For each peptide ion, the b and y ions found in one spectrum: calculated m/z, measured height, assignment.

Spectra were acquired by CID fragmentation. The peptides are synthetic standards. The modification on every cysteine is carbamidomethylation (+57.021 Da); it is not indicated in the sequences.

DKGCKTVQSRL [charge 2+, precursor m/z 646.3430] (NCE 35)
244.129   3 = b2
288.203   1 = y2
295.142   1 = b5(2+)
301.151   1 = b3
375.235   3 = y3
395.200   1 = b7(2+)
416.256   1 = y7(2+)
459.229   2 = b8(2+)
461.181   2 = b4
496.271   1 = y8(2+)
503.294   5 = y4
524.782   13 = y9(2+)
580.796   19 = b10(2+)
588.830   100 = y10(2+)
589.276   100 = b5
602.362   9 = y5
690.324   2 = b6
703.410   19 = y6
789.392   3 = b7
831.505   9 = y7
917.451   2 = b8
991.535   3 = y8
1004.483   1 = b9
1048.557   12 = y9
1160.584   1 = b10
1176.652   1 = y10

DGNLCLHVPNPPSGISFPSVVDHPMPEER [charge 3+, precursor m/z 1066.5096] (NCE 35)
304.162   8 = y2
379.679   2 = y6(2+)
400.183   2 = b4
433.204   1 = y3
448.208   11 = y7(2+)
455.216   2 = b8(2+)
505.722   1 = y8(2+)
530.257   33 = y4
555.256   1 = y9(2+)
609.290   3 = b11(2+)
648.306   5 = y11(2+)
657.817   5 = b12(2+)
661.297   7 = y5
673.297   8 = b6
696.832   28 = y12(2+)
701.333   3 = b13(2+)
758.350   91 = y6
810.356   5 = b7
813.883   26 = y14(2+)
829.901   7 = b16(2+)
870.425   12 = y15(2+)
895.409   100 = y7
898.935   11 = y16(2+)
903.436   4 = b17(2+)
909.425   19 = b8
942.451   2 = y17(2+)
951.962   4 = b18(2+)
990.978   15 = y18(2+)
1010.436   24 = y8
1045.012   74 = b20(2+)
1094.546   1 = b21(2+)
1109.504   22 = y9
1152.060   3 = b22(2+)
1208.573   8 = y10
1295.605   8 = y11
1314.626   1 = b12
1334.636   3 = b25(2+)
1383.162   2 = b26(2+)
1392.658   76 = y12
1456.215   4 = y26(2+)
1458.679   5 = b14
1512.205   2 = b28(2+)
1513.237   18 = y27(2+)
1539.726   6 = y13
1571.763   2 = b15
1658.796   2 = b16
1739.842   2 = y15
1902.917   1 = b18
1980.948   2 = y18

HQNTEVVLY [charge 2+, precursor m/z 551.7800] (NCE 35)
182.081   5 = y1
241.111   1 = b4(2+)
266.125   1 = b2
295.165   14 = y2
355.167   1 = b6(2+)
380.168   1 = b3
394.234   4 = y3
404.701   33 = b7(2+)
461.243   100 = b8(2+)
481.215   1 = b4
493.302   1 = y4
610.258   1 = b5
622.345   1 = y5
709.326   8 = b6
723.392   1 = y6
808.395   35 = b7
921.479   15 = b8

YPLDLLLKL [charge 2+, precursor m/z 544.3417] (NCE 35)
260.197   20 = y2
261.123   23 = b2
300.228   2 = y5(2+)
373.281   16 = y3
374.207   11 = b3
414.284   9 = y7(2+)
462.810   100 = y8(2+)
478.794   77 = b8(2+)
486.365   14 = y4
489.234   18 = b4
599.449   17 = y5
602.318   7 = b5
714.476   25 = y6
715.403   27 = b6
827.560   51 = y7
828.487   83 = b7
924.613   18 = y8
956.582   19 = b8

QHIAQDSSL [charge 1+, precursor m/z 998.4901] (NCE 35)
379.209   37 = b3
421.193   2 = y4
450.246   24 = b4
549.251   58 = y5
578.305   23 = b5
620.289   100 = y6
693.331   30 = b6
733.373   90 = y7
780.363   52 = b7
867.396   81 = b8
870.432   14 = y8

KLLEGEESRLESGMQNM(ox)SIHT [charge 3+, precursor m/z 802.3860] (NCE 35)
229.124   1 = y4(2+)
242.186   4 = b2
257.124   12 = y2
271.171   11 = b5(2+)
355.270   7 = b3
370.208   5 = y3
400.213   3 = b7(2+)
457.241   6 = y4
484.313   12 = b4
489.213   4 = y8(2+)
521.780   6 = b9(2+)
541.334   8 = b5
561.239   6 = y10(2+)
578.322   16 = b10(2+)
604.276   9 = y5
625.761   7 = y11(2+)
642.843   34 = b11(2+)
670.377   19 = b6
682.303   12 = y12(2+)
686.359   46 = b12(2+)
718.319   13 = y6
760.353   12 = y13(2+)
780.390   55 = b14(2+)
844.420   18 = b15(2+)
846.377   12 = y7
868.391   14 = y15(2+)
886.452   8 = b8
901.441   19 = b16(2+)
932.912   17 = y16(2+)
961.423   63 = y17(2+)
974.959   15 = b17(2+)
977.418   15 = y8
1018.475   19 = b18(2+)
1025.944   60 = y18(2+)
1034.439   17 = y9
1042.553   19 = b9
1075.017   87 = b19(2+)
1082.486   100 = y19(2+)
1121.471   48 = y10
1139.028   84 = y20(2+)
1143.546   7 = b20(2+)
1155.637   7 = b10
1250.514   2 = y11
1284.679   9 = b11
1363.598   1 = y12
1371.711   2 = b12
1428.733   1 = b13
1519.699   1 = y13
1559.773   1 = b14
1606.731   1 = y14
1687.832   1 = b15

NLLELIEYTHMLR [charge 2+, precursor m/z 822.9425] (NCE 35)
288.203   10 = y2
341.218   37 = b3
419.243   25 = y3
470.261   34 = b4
475.232   3 = y7(2+)
556.302   100 = y4
583.345   37 = b5
588.316   18 = y9(2+)
657.350   51 = y5
679.345   20 = b11(2+)
696.429   42 = b6
820.413   2 = y6
825.472   1 = b7
949.456   95 = y7
988.535   5 = b8
1062.540   61 = y8
1089.583   27 = b9
1175.624   27 = y9
1226.642   8 = b10
1304.667   19 = y10
1357.682   10 = b11
1417.751   3 = y11
1470.766   2 = b12

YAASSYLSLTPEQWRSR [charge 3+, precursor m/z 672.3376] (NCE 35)
235.108   11 = b2
262.151   2 = y2
306.145   4 = b3
366.699   1 = y5(2+)
393.177   6 = b4
418.252   2 = y3
431.220   2 = y6(2+)
479.746   6 = y7(2+)
480.209   5 = b5
530.270   12 = y8(2+)
586.812   6 = y9(2+)
604.331   2 = y4
630.328   23 = y10(2+)
643.272   7 = b6
686.870   17 = y11(2+)
732.390   1 = y5
756.356   3 = b7
768.402   16 = y12(2+)
811.918   10 = y13(2+)
843.388   3 = b8
855.434   31 = y14(2+)
861.433   5 = y6
877.431   4 = b15(2+)
890.952   100 = y15(2+)
920.947   14 = b16(2+)
926.471   12 = y16(2+)
956.472   5 = b9
958.485   2 = y7
1057.520   1 = b10
1059.533   1 = y8
1172.617   1 = y9
1259.649   1 = y10
1283.615   1 = b12

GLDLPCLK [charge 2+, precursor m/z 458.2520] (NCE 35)
147.113   3 = y1
171.113   21 = b2
260.197   1 = y2
286.140   25 = b3
315.686   1 = y5(2+)
373.199   3 = y6(2+)
399.224   50 = b4
420.228   2 = y3
429.741   1 = y7(2+)
496.277   1 = b5
517.280   100 = y4
630.364   22 = y5
656.307   1 = b6
745.391   97 = y6
769.391   9 = b7

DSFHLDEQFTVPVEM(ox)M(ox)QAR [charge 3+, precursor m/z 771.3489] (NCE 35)
244.100   1 = b4(2+)
246.156   1 = y2
334.646   1 = y5(2+)
358.156   1 = b6(2+)
374.215   1 = y3
399.168   1 = y6(2+)
422.677   1 = b7(2+)
487.194   1 = b4
497.228   56 = y8(2+)
521.250   1 = y4
546.762   3 = y9(2+)
560.241   2 = b9(2+)
597.286   1 = y10(2+)
600.278   1 = b5
610.765   9 = b10(2+)
660.299   14 = b11(2+)
668.285   3 = y5
670.820   2 = y11(2+)
708.825   1 = b12(2+)
715.305   3 = b6
734.850   4 = y12(2+)
758.359   1 = b13(2+)
797.328   7 = y6
822.881   1 = b14(2+)
844.347   1 = b7
896.396   3 = y7
896.398   3 = b15(2+)
913.427   1 = y15(2+)
972.406   2 = b8
993.449   100 = y8
1055.490   1 = y17(2+)
1069.464   2 = b18(2+)
1092.518   2 = y9
1119.474   1 = b9
1193.565   1 = y10
1220.522   2 = b10
1319.590   23 = b11
1515.711   1 = b13

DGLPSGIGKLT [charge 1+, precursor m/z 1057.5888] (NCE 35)
361.245   1 = y3
383.193   1 = b4
418.266   6 = y4
470.225   1 = b5
527.246   3 = b6
531.350   1 = y5
588.372   5 = y6
640.330   18 = b7
675.404   3 = y7
697.352   4 = b8
772.456   64 = y8
825.446   16 = b9
885.540   6 = y9
938.531   100 = b10
942.562   60 = y10

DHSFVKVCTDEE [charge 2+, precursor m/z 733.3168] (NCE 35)
253.093   12 = b2
277.103   3 = y2
340.125   3 = b3
392.130   2 = y3
407.216   1 = b7(2+)
487.194   4 = b4
487.232   4 = b8(2+)
493.178   3 = y4
537.755   2 = b9(2+)
563.758   1 = y9(2+)
586.262   25 = b5
595.269   10 = b10(2+)
607.274   1 = y10(2+)
653.208   7 = y5
659.790   23 = b11(2+)
675.803   100 = y11(2+)
714.357   5 = b6
752.277   2 = y6
813.425   6 = b7
880.372   12 = y7
973.456   5 = b8
979.440   10 = y8
1074.504   3 = b9
1126.509   15 = y9
1189.531   6 = b10
1213.541   22 = y10
1318.573   3 = b11